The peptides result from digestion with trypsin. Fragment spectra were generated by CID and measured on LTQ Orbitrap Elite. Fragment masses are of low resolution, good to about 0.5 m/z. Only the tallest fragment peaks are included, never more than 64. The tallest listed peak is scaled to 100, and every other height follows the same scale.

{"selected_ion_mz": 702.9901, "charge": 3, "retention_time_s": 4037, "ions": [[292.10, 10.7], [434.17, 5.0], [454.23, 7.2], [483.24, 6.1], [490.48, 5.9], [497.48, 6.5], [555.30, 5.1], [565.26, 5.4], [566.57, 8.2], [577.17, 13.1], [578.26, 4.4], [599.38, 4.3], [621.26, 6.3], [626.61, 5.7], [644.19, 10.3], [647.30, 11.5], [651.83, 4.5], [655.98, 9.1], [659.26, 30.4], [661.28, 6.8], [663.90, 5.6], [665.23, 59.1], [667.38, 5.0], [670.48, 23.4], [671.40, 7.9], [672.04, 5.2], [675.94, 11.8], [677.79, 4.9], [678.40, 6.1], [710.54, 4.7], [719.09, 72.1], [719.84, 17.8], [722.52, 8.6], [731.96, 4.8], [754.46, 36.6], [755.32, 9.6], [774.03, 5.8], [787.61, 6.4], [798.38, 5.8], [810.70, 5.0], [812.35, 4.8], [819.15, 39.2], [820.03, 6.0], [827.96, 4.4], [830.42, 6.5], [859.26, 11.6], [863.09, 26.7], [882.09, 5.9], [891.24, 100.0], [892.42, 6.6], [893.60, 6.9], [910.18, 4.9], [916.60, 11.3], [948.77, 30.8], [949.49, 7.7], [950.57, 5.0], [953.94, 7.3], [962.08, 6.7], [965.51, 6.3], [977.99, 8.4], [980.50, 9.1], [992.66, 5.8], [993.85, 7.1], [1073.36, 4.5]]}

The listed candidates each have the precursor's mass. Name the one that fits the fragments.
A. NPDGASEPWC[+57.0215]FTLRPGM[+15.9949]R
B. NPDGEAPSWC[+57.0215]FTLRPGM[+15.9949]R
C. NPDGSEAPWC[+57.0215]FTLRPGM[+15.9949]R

C. Matching b and y ions: 10 for A, 9 for B and 12 for C.

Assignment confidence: 98%
Fragment assignments:
| m/z | ion |
|---|---|
| 577.17 | y9^2+ |
| 665.23 | y17^3+ |
| 670.48 | y10^2+ |
| 719.09 | y11^2+ |
| 754.46 | y12^2+ |
| 819.15 | y13^2+ |
| 891.24 | y15^2+ |
| 893.60 | b16^2+ |
| 948.77 | y16^2+ |